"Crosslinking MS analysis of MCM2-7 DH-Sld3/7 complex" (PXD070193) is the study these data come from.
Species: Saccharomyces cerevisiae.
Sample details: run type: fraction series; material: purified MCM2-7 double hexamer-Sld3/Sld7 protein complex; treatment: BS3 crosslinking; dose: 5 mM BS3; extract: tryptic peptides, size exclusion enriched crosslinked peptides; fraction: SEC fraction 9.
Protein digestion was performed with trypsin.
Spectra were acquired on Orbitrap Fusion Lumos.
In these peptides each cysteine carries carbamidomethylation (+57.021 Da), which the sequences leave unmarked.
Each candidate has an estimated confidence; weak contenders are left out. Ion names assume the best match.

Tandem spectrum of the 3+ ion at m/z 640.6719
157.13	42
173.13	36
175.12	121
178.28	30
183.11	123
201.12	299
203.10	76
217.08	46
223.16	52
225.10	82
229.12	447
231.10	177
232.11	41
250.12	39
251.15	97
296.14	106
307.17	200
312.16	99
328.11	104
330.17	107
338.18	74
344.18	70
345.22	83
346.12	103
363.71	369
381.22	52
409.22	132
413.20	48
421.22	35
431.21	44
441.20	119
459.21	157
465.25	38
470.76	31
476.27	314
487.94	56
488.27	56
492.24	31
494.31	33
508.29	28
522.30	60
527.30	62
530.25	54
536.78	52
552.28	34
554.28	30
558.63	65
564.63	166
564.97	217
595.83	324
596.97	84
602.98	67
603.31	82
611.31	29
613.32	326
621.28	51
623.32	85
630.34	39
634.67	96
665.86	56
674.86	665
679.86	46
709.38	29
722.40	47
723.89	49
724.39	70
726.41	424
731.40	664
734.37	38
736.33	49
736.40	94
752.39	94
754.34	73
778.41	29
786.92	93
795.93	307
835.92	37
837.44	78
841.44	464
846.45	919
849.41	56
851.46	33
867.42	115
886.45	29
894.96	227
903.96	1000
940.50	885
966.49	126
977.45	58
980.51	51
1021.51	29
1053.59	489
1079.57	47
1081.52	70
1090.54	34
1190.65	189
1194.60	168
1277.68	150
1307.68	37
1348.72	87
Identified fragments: 175.12: y1 +R, 345.22: y2 +K[Acetyl], 476.27: y3 +M, 613.32: y4 +H, 307.17: y4^2, 726.41: y5 +L, 363.71: y5^2, 841.44: y6 +D, 421.22: y6^2, 940.50: y7 +V, 470.76: y7^2, 1053.59: y8 +I, 527.30: y8^2, 1190.65: y9 +H, 595.83: y9^2, 1277.68: y10 +S, 1348.72: y11 +A, 674.86: y11^2, 731.40: y12^2 +L, 795.93: y13^2 +E, 846.45: y14^2 +T, 564.63: y14^3, 903.96: y15^2 +D, 602.98: y15^3, 229.12: b2 +ID, 330.17: b3 +T, 459.21: b4 +E, 867.42: b8, 980.51: b9 +I, 1079.57: b10 +V, 1194.60: b11 +D, 1307.68: b12 +L, 709.38: y5-17, 630.34: y10-18^2, 665.86: y11-18^2, 722.40: y12-18^2, 786.92: y13-18^2, 837.44: y14-18^2, 894.96: y15-18^2, 312.16: b3-18, 441.20: b4-18, 554.28: b5-18, 849.41: b8-18, 201.12: a2, 431.21: a4, 634.67: p-18^3, 203.10: int TE-28, 217.08: int DT, 223.16: int HI-28, 225.10: int SH, 231.10: int TE, 251.15: int HI, 296.14: int ASH, 328.11: int DTE-18, 338.18: int SHI, 344.18: int TEL, 346.12: int DTE, 409.22: int LASH, 465.25: int HIVD, 564.97: y14^3+i, 603.31: y15^3+i
Candidate: IDTELASHIVDLHMK[Acetyl]R (prob. 90%)
Mods: acetylation on K15
Elemental formula: C83H138N24O26S
Calculated mass: 1918.9935 Da
Mass error: +0.2 ppm
Cleavages seen: 15 of 15
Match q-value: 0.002
Protein: DNA replication licensing factor MCM6 (MCM6, P53091)
Protein's organism: Saccharomyces cerevisiae